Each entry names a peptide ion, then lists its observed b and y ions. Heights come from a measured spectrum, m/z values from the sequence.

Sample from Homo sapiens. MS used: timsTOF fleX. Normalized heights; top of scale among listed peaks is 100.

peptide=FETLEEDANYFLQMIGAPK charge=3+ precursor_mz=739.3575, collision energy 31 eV
372.707  58 "y7^2+"
502.784  70 "y9^2+"
584.315  88 "y10^2+"
616.349  57 "y6"
734.369  52 "y13^2+"
744.407  100 "y7"
749.335  43 "b6"
857.491  70 "y8"
864.362  32 "b7"
935.399  45 "b8"
970.477  89 "y17^2+"
1004.560  31 "y9"
1049.442  48 "b9"
1167.623  11 "y10"
1212.505  14 "b10"

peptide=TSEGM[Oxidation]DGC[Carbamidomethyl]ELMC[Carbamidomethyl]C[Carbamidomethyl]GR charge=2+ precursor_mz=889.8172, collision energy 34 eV
392.171  64 "y3"
522.186  85 "b5"
552.202  96 "y4"
637.213  54 "b6"
683.242  100 "y5"
796.326  91 "y6"
925.369  84 "y7"
1096.392  42 "b10"
1142.421  30 "y9"
1227.433  13 "b11"
1257.448  13 "y10"
1387.463  64 "b12"

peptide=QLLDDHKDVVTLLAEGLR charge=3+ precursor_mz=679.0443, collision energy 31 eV
470.261  33 "b4"
474.267  56 "y4"
532.772  55 "b9^2+"
545.304  64 "y5"
582.306  42 "b10^2+"
585.288  30 "b5"
632.830  59 "b11^2+"
658.388  98 "y6"
689.372  56 "b12^2+"
722.347  30 "b6"
725.922  40 "y13^2+"
745.914  60 "b13^2+"
771.472  62 "y7"
781.433  82 "b14^2+"
840.949  56 "y15^2+"
872.520  100 "y8"
897.491  86 "y16^2+"
954.033  49 "y17^2+"
971.588  25 "y9"
1070.657  37 "y10"
1163.605  52 "b10"
1185.684  7 "y11"
1264.653  18 "b11"